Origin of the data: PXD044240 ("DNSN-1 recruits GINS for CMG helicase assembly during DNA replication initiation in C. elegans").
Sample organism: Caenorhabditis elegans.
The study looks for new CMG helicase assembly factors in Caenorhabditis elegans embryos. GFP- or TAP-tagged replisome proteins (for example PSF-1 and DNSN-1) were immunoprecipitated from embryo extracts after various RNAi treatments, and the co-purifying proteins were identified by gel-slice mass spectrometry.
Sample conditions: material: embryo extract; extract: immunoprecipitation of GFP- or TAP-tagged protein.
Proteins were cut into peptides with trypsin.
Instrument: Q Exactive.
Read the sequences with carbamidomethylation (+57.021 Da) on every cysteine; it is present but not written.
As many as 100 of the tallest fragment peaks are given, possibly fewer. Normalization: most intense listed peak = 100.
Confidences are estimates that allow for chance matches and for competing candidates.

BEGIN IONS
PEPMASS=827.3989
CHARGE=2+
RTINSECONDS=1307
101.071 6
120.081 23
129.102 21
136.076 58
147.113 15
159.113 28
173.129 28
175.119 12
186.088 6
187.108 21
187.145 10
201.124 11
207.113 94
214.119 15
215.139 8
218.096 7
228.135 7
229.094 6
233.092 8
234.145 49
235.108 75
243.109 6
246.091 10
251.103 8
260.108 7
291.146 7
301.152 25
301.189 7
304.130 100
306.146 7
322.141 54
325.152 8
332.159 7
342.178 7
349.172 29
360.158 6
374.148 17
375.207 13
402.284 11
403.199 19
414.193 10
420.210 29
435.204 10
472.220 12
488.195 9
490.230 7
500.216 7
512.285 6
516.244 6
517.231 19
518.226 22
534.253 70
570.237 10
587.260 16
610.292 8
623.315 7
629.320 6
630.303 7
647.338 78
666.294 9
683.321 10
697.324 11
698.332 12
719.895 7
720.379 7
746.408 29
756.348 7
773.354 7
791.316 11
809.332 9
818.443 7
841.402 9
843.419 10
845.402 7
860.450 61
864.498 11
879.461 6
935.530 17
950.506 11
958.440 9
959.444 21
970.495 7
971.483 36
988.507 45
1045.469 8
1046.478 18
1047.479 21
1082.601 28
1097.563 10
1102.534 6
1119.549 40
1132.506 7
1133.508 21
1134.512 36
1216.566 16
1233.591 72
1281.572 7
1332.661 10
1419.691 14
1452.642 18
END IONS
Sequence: AYSVNMQNVLNADSK
Conf.: 99%
Alternatives: none in contention
Modified residues: none
Chemical formula: C69H112N20O25S
Mass error: +0.3 ppm
Share of listed intensity explained: 66%
Bonds covered: 13 of 14
Measured neutral mass: 1652.783 Da
Stretches of unproven order: A1-Y2
Fragment matches:
147.113,y1 +K
234.145,y2 +S
349.172,y3 +D
420.210,y4 +A
534.253,y5 +N
647.338,y6 +L
746.408,y7 +V
860.450,y8 +N
988.507,y9 +Q
1119.549,y10 +M
1233.591,y11 +N
1332.661,y12 +V
1419.691,y13 +S
235.108,b2 +AY
322.141,b3 +S
666.294,b6 +VNM
129.102,y1-H2O
516.244,y5-H2O
629.320,y6-H2O
843.419,y8-NH3
970.495,y9-H2O
971.483,y9-NH3
304.130,b3-H2O
403.199,b4-H2O
518.226,b5-NH3
1102.534,b10-H2O
207.113,a2
159.113,int. SV-CO
186.088,int. NA
187.108,int. SV
214.119,int. VN
218.096,int. NM-CO
228.135,int. LN
233.092,int. YS-H2O
243.109,int. QN
246.091,int. NM
251.103,int. YS
260.108,int. MQ
301.152,int. SVN
342.178,int. QNV
374.148,int. NMQ
488.195,int. NMQN
101.071,imm Q
136.076,imm Y